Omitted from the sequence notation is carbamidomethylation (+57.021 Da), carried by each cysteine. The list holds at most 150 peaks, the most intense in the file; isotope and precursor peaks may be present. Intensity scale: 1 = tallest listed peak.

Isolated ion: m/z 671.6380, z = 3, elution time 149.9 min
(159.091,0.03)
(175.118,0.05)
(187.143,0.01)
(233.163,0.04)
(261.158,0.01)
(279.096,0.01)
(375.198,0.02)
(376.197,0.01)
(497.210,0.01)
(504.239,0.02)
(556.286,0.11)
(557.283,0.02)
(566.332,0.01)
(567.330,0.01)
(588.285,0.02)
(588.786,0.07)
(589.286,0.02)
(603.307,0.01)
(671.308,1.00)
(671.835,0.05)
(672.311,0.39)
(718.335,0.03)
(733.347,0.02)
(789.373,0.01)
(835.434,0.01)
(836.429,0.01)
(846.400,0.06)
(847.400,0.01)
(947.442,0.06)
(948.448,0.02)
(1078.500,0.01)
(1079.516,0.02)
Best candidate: IFSEQGSWMTGADVEGGNK, high, 99%
Mods: none
Molecular formula: C86H129N23O31S
Calculated monoisotopic mass: 2011.8946 Da
Mass error: -1.2 ppm
Source protein: Glutamine synthetase (glnA, Q88CY3)
Observed mass: 2011.892 Da
Marked peaks: 159.091 imm W; 233.163 a2; 261.158 b2; 375.198 y4; 504.239 y5; 603.307 y6; 718.335 y7; 789.373 y8; 846.400 y9; 847.400 y9+i; 947.442 y10; 948.448 y10+i; 1078.500 y11

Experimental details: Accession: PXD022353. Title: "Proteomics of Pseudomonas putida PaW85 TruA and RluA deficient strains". Species sampled: Pseudomonas putida KT2440. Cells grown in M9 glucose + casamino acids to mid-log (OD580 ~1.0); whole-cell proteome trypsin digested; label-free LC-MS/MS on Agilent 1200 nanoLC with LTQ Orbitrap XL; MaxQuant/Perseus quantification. Sample conditions: strain: PaW85 (KT2440 isogenic); material: whole cells; genotype: truA deletion; medium: M9 glucose + casamino acids; time: mid-log phase. Digestion protease: trypsin. Instrument for these spectra: LTQ Orbitrap XL.